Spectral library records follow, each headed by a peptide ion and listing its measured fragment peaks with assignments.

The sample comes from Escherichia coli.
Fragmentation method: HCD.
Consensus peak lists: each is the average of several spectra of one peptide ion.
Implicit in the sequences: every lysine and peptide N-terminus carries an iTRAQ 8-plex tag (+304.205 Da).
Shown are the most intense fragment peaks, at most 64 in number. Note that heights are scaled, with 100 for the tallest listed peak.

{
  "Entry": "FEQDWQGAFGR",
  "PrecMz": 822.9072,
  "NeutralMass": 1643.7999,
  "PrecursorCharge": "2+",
  "mz": [101.072, 102.056, 103.055, 110.072, 130.066, 136.076, 139.088, 141.094, 141.103, 143.101, 143.110, 145.101, 145.111, 147.109, 149.118, 157.098, 158.094, 159.093, 159.105, 160.088, 161.112, 162.096, 163.099, 163.112, 165.119, 166.103, 169.134, 172.109, 175.120, 197.130, 201.184, 203.185, 205.192, 215.116, 219.195, 221.196, 223.202, 232.141, 244.094, 259.094, 288.205, 304.228, 305.211, 323.222, 362.185, 376.249, 379.211, 424.287, 451.320, 452.281, 507.271, 581.325, 635.329, 709.389, 814.398, 936.438, 1047.473, 1064.497, 1193.538, 1340.611, 1426.633, 1498.704, 1500.707, 1502.719],
  "ab": [21, 14, 8, 61, 14, 26, 23, 15, 20, 32, 9, 36, 18, 33, 21, 17, 20, 30, 11, 9, 21, 9, 21, 21, 16, 38, 20, 10, 55, 9, 90, 26, 31, 11, 57, 16, 21, 13, 9, 13, 12, 9, 28, 36, 10, 12, 13, 19, 14, 43, 19, 19, 15, 10, 13, 13, 9, 25, 32, 100, 14, 9, 10, 16],
  "label": ["immonium Q", "immonium E", "", "", "", "", "", "", "", "", "", "", "", "", "", "", "y1-NH3", "immonium W", "", "", "", "", "", "", "", "", "", "", "y1", "", "", "", "", "y2-NH3", "", "", "", "y2", "", "", "", "", "cleaved tag", "", "y3-NH3", "", "y3", "a1", "", "b1", "y5", "b2", "y6", "b3", "parent-NH3++", "y8", "y9-NH3", "y9", "y10", "", "", "", "", ""]
}
Estimated probability: 0.99

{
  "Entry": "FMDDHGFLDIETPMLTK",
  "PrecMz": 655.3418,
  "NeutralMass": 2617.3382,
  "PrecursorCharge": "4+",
  "mz": [102.056, 110.072, 143.101, 143.119, 145.101, 145.110, 147.109, 149.117, 153.103, 155.082, 169.134, 171.114, 197.129, 201.107, 201.184, 203.184, 205.191, 213.088, 219.194, 221.195, 223.202, 229.101, 242.151, 305.211, 326.172, 339.200, 374.719, 383.724, 419.243, 447.275, 451.318, 452.270, 454.762, 461.724, 475.722, 490.282, 504.233, 539.815, 552.366, 562.350, 563.770, 575.334, 577.767, 580.362, 608.375, 634.309, 665.451, 691.824, 698.349, 709.404, 734.367, 748.357, 766.439, 780.443, 796.493, 812.887, 813.382, 837.478, 851.479, 854.405, 893.545, 908.516, 979.554, 980.538],
  "ab": [20, 26, 9, 8, 9, 7, 8, 7, 25, 13, 19, 14, 9, 27, 28, 9, 12, 7, 29, 9, 11, 25, 9, 13, 10, 8, 19, 8, 32, 9, 58, 12, 35, 7, 14, 25, 35, 17, 50, 6, 15, 12, 23, 17, 7, 13, 25, 100, 8, 14, 7, 11, 13, 15, 9, 15, 26, 16, 13, 12, 7, 16, 32, 16],
  "label": ["immonium E", "immonium H", "", "", "", "", "", "", "", "", "", "", "", "", "", "", "", "", "", "", "", "", "", "cleaved tag", "", "", "", "", "", "y5++", "y1", "", "", "", "b5++", "", "b6++", "", "y2", "", "", "", "b7++", "", "", "b8++", "y3", "b9++", "b3", "", "", "b10++", "", "", "y4", "b11++", "b4", "", "", "b12-H2O++", "y5", "", "", ""]
}
Estimated probability: 0.99

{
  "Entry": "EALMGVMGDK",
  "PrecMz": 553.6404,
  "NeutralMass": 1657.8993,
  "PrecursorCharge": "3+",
  "mz": [102.056, 104.053, 106.049, 110.072, 129.103, 130.067, 136.076, 139.087, 141.094, 141.103, 143.100, 145.100, 145.111, 147.109, 149.117, 153.109, 155.118, 157.098, 158.082, 159.104, 160.089, 161.075, 161.111, 162.095, 163.098, 163.112, 165.118, 166.102, 169.134, 175.120, 189.070, 197.129, 201.184, 203.122, 203.184, 205.191, 215.122, 219.194, 221.195, 223.202, 259.094, 305.210, 309.691, 403.723, 405.181, 406.259, 418.296, 434.254, 451.317, 477.296, 505.291, 566.345, 590.382, 600.365, 617.375, 618.376, 623.367, 749.416, 754.407, 805.435, 806.438, 877.511, 905.507, 910.490],
  "ab": [6, 100, 5, 12, 17, 4, 3, 6, 5, 6, 10, 11, 7, 10, 8, 5, 4, 6, 6, 3, 5, 4, 5, 5, 20, 6, 5, 27, 5, 6, 11, 3, 33, 4, 10, 12, 3, 31, 8, 10, 5, 15, 3, 4, 3, 3, 5, 34, 46, 7, 60, 13, 12, 5, 3, 67, 56, 16, 22, 3, 70, 7, 15, 3],
  "label": ["immonium E", "immonium M", "", "", "internal GV-CO", "", "", "", "", "", "", "", "", "", "", "", "", "internal GV", "", "", "", "internal MG-CO", "", "", "", "", "", "", "", "", "internal MG", "", "", "", "", "", "", "", "", "", "", "cleaved tag", "", "", "", "a1", "", "b1", "y1", "a2", "b2", "y2", "a3", "b3-H2O", "", "b3", "y3", "b4", "y4", "", "b5", "a6", "b6", "y6"]
}
Estimated probability: 0.99

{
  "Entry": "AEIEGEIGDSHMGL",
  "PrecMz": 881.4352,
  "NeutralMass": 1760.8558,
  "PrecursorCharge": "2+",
  "mz": [102.056, 104.054, 110.072, 139.087, 141.094, 141.103, 143.100, 143.110, 145.101, 145.111, 147.109, 149.117, 157.098, 161.112, 163.099, 163.112, 165.118, 166.102, 175.120, 179.094, 193.109, 197.105, 197.129, 201.184, 203.185, 205.191, 219.194, 221.195, 223.202, 225.099, 259.095, 269.108, 305.211, 323.223, 356.140, 369.151, 376.249, 419.254, 433.271, 451.318, 457.225, 477.299, 490.292, 505.291, 544.256, 575.379, 603.378, 618.378, 698.856, 707.860, 712.853, 716.456, 721.857, 747.421, 804.441, 831.436, 933.484, 945.522, 1046.574, 1103.583, 1218.619, 1287.632, 1305.651, 1458.681],
  "ab": [3, 3, 100, 5, 3, 3, 4, 3, 7, 3, 6, 4, 3, 2, 4, 3, 3, 7, 5, 3, 3, 7, 4, 16, 5, 6, 10, 3, 3, 11, 3, 6, 7, 3, 4, 3, 18, 8, 3, 3, 4, 3, 8, 16, 4, 2, 8, 8, 4, 8, 4, 2, 4, 10, 3, 3, 19, 2, 6, 3, 10, 6, 13, 2],
  "label": ["immonium E", "immonium M", "immonium H", "", "", "", "", "", "", "", "", "", "", "", "", "", "", "", "", "", "", "internal SH-CO", "", "", "", "", "", "", "", "internal SH", "", "internal HM", "cleaved tag", "", "internal SHM", "", "b1", "", "", "", "y4", "a2", "", "b2", "y5", "", "", "b3", "", "", "b11-H2O++", "", "b11++", "b4", "b5", "", "b6", "", "b7", "b8", "b9", "b10-H2O", "b10", ""]
}
Estimated probability: 0.99